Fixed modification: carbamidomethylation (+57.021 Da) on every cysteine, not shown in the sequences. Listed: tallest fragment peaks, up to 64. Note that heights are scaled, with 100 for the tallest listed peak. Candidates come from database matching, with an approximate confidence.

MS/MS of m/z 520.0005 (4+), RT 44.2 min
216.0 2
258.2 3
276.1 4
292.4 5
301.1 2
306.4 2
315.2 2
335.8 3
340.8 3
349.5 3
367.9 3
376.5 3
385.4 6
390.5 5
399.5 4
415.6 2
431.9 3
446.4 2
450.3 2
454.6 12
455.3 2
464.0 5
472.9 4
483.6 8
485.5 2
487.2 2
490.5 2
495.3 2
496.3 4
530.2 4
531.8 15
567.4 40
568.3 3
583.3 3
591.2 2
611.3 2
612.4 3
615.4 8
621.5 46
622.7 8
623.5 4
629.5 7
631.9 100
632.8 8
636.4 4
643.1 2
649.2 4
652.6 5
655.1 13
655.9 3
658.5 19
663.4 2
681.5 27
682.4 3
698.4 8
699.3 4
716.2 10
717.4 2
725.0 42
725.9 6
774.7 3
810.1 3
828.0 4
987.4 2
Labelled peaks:
- b2, 216.0
- y2-H2O, 258.2
- y2, 276.1
- y11^3, 454.6
- b9^2, 472.9
- y12^3, 483.6
- b5, 530.2
- y8^2, 531.8
- y9^2, 567.4
- b6-H2O, 611.3
- y16-H2O^3, 615.4
- y16^3, 621.5
- y10^2, 631.9
- y17^3, 655.1
- y11^2, 681.5
- b7-H2O, 698.4
- b7, 716.2
- y12^2, 725.0
- y14^2, 810.1
Top candidate: NTDKAVSVEAAERDWEEK
Est. probability: 0.99
Mods: none
Molecular formula: C87H137N25O34
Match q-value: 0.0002
Protein match: SRC kinase signaling inhibitor 1 (Srcin1, Q9QWI6)
Position in protein: 968-985
Species: Mus musculus
Neutral mass: 2075.973 Da

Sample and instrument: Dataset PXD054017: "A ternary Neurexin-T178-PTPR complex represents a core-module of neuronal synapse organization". Organisms in this study: Mus musculus and Rattus norvegicus. The sample was digested using trypsin. Frag. method: CID. Expect fragment mass errors of up to 0.5 m/z.